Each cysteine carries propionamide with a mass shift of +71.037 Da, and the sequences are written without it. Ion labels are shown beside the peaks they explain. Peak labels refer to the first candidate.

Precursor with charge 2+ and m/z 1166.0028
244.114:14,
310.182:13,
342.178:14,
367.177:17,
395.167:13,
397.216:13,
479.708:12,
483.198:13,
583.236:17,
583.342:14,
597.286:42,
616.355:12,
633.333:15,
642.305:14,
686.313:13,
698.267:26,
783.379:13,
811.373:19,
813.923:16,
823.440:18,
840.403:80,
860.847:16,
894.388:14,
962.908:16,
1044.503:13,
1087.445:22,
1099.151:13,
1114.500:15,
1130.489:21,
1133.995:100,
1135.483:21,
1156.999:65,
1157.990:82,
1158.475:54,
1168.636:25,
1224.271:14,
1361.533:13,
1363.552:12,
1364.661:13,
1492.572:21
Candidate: no reliable match
Neutral mass: 2329.991 Da

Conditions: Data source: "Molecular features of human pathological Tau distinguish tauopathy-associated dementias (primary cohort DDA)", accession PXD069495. Organism(s): Homo sapiens. Enzyme: trypsin. Instrument | timsTOF Pro.